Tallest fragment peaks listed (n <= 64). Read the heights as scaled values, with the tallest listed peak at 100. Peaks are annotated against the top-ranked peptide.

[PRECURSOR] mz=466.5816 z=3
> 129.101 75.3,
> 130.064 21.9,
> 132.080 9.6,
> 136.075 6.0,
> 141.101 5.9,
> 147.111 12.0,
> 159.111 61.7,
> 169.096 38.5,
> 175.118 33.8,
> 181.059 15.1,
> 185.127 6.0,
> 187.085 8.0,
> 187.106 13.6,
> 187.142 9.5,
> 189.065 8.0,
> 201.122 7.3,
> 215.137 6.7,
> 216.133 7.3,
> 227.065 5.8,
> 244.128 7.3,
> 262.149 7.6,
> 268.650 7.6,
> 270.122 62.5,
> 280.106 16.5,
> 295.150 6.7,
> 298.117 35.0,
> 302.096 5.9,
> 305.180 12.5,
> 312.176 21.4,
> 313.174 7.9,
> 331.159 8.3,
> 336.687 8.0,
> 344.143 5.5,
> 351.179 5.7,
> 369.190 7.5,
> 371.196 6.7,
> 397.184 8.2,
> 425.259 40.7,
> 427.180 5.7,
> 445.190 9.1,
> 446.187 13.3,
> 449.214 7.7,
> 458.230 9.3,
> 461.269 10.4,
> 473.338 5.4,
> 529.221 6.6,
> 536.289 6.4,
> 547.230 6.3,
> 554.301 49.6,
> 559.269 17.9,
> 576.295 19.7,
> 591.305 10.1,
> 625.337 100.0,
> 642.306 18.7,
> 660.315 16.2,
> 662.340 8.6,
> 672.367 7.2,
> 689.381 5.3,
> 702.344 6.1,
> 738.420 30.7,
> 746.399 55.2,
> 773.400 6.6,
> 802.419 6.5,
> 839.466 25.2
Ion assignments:
175.118 → y1 +R
312.176 → y2 +H
425.259 → y3 +I
554.301 → y4 +E
625.337 → y5 +A
313.174 → y5^2
738.420 → y6 +L
839.466 → y7 +T
216.133 → b2 +SK
331.159 → b3 +N(deam)
446.187 → b4 +D
559.269 → b5 +I
660.315 → b6 +T
773.400 → b7 +L
295.150 → y2-17
536.289 → y4-18
268.650 → y4-18^2
642.306 → b6-18
344.143 → internal N(deam)DI
445.190 → internal N(deam)DIT
Candidates, best first:
  SKN(deam)DITLAEIHR [secure]
Mods: deamidation on N3; Molecular formula: C59H100N18O21; Monoisotopic mass: 1396.7310 Da; Mass error: -5.8 ppm; Cleavages seen: 10 of 11; Protein match: Transcriptional regulator, BadM/Rrf2 family (Fjoh_1888, A5FIP3); Residues: 69-80; Precursor neutral mass: 1396.723 Da; Residues the ladder does not order: S1-K2

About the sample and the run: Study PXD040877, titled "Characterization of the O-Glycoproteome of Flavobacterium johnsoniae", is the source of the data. The sample was prepared from Flavobacterium johnsoniae UW101. Experimental condition: strain: UW101; material: soluble fraction; extract: SDS-PAGE gel bands, trypsin digest. Digestion: trypsin. Spectra from Orbitrap Fusion Lumos.